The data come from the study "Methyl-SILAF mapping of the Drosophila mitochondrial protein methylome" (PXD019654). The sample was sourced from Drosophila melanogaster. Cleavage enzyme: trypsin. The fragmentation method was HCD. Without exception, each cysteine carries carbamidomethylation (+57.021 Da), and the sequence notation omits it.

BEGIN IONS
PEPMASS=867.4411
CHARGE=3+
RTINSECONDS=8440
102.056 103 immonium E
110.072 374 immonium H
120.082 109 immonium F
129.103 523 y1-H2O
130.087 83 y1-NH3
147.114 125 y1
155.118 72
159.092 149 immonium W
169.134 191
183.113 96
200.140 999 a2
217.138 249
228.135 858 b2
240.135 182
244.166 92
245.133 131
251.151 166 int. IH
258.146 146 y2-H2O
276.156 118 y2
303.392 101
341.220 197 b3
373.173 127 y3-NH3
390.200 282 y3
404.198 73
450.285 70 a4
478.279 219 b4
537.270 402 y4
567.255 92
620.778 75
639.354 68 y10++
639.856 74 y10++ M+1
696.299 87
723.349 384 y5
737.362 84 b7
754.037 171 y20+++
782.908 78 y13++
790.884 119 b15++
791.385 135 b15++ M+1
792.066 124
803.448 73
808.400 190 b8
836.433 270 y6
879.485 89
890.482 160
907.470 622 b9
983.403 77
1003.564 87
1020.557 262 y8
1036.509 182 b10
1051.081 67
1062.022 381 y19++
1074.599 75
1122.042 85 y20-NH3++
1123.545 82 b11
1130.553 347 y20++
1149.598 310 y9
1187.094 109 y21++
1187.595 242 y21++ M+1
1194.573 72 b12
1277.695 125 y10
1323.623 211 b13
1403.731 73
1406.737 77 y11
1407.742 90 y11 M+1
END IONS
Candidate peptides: {"NIIHGSDAVESAEKEIALWFNEK": "99%"}
Formula: C116H178N30O38
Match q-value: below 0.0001
Protein: Nucleoside diphosphate kinase (awd, P08879)
Residues: 116-138
Organism: Drosophila melanogaster
Order taken from the database: N1-I2, G5-D7, I16-A17